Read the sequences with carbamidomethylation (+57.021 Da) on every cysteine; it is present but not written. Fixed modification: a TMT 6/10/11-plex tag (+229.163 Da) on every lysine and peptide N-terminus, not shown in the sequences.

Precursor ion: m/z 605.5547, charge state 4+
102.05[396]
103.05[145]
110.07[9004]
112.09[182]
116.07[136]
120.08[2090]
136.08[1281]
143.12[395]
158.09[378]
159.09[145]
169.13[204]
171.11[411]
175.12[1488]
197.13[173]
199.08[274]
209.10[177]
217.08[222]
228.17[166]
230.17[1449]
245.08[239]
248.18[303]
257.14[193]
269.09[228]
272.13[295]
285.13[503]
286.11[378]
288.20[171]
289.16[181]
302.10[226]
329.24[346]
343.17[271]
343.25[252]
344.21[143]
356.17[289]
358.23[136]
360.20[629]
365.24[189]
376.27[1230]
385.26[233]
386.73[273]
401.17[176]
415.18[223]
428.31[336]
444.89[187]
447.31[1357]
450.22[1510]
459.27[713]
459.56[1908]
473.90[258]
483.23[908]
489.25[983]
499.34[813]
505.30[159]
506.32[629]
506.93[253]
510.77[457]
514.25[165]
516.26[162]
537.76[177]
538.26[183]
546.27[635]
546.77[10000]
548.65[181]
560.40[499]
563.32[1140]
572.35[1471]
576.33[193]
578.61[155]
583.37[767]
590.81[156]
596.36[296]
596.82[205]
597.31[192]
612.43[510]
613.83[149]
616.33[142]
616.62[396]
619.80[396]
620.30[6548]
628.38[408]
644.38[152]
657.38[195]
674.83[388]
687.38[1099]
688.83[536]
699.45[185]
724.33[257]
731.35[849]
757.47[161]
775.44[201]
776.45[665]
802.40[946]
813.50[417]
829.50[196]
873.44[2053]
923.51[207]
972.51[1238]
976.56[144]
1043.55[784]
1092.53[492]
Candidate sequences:
  RQNSFDDFHAVADDLVANR | 99%
Modifications: only the fixed ones; Elemental formula: C101[13C]4H160N31[15N]O34; Monoisotopic mass: 2418.1879 Da; Error: +0.7 ppm; Bonds covered: 13 of 18; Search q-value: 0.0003
Matched peaks: immonium H at 110.07 | immonium R-NH3 at 112.09 | immonium F at 120.08 | AV-CO internal at 143.12 | y1-NH3 at 158.09 | AV internal at 171.11 | y1 at 175.12 | HA internal at 209.10 | intact tag at 230.17 | FH-CO internal at 257.14 | y2-NH3 at 272.13 | FH internal at 285.13 | y2 at 289.16 | ADD internal at 302.10 | y3-NH3 at 343.17 | FHA internal at 356.17 | y3 at 360.20 | VADD internal at 401.17 | ADDL internal at 415.18 | y4 at 459.27 | b9³⁺ at 459.56 | b10³⁺ at 483.23 | b6²⁺ at 489.25 | b11³⁺ at 516.26 | b7-H2O²⁺ at 537.76 | b7-NH3²⁺ at 538.26 | b7²⁺ at 546.77 | y5 at 572.35 | y11²⁺ at 590.81 | b14³⁺ at 616.62 | b8²⁺ at 620.30 | y6 at 687.38 | b9²⁺ at 688.83 | y7 at 802.40 | y8 at 873.44 | y9 at 972.51 | y10 at 1043.55 | b7 at 1092.53
Another precursor seems to contribute: VVALSGGYSTDEACSELAK (4+, m/z 604.57): y1 at 376.27 | b2 at 428.31 | y2 at 447.31 | b3 at 499.34 | y3 at 560.40 | b4 at 612.43 | b7 at 813.50

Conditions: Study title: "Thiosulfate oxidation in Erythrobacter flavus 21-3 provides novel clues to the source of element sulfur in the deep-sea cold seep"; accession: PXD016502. The sample was taken from Qipengyuania flava. The sample: strain: 21-3; genome: CP032228; material: cells; genotype: wild type; medium: 2216E marine broth in artificial seawater. Digestion enzyme: trypsin. Spectra were acquired by HCD fragmentation; the instrument was Q Exactive Plus.